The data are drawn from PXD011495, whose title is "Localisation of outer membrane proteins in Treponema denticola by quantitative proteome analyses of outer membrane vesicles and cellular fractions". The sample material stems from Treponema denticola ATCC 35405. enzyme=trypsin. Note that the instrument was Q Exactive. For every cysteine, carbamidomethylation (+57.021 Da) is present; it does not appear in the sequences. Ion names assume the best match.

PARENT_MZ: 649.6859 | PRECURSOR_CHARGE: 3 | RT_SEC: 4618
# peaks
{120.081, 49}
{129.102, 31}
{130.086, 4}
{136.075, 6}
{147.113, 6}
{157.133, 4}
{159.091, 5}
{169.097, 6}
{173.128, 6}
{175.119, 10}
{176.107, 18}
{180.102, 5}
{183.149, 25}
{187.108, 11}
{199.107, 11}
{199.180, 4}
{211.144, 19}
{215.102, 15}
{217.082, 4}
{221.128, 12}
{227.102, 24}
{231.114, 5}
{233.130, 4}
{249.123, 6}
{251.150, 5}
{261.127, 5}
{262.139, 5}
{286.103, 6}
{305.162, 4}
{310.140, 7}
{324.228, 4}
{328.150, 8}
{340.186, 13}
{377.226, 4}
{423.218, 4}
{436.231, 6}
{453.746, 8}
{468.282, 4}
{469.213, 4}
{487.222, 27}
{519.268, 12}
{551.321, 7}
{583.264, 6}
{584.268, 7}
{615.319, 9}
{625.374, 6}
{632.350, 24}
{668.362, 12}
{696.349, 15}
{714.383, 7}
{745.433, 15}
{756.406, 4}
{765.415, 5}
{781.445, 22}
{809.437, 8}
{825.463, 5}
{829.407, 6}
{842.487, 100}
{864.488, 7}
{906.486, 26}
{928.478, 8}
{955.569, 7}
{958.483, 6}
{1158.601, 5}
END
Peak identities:
- imm. F, 120.08
- y1, 175.12
- a2, 187.11
- b2, 215.10
- y2-NH3, 305.16
- int(IPL), 324.23
- int(PEI), 340.19
- y3, 436.23
- y7++, 453.75
- int(KPEI), 468.28
- int(PEIM(ox)), 487.22
- y4-CH4SO, 519.27
- y4, 583.26
- y5-CH4SO, 632.35
- b6, 668.36
- y5, 696.35
- y6-CH4SO, 745.43
- b13++, 756.41
- b7, 781.45
- y6, 809.44
- y7-CH4SO, 842.49
- y7, 906.49
- b8, 928.48
- y8-CH4SO, 955.57
Leading candidate: VDVKPEIM(ox)IPLIM(ox)NFR, high
Elemental formula: C88H147N21O24S2 | Calculated mass: 1946.0369 Da | Error: -0.5 ppm | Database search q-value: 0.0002 | Taxon: Treponema denticola | Measured neutral mass: 1946.036 Da | Order not fixed by the main ion series: V1-D2, V3-E6, N14-F15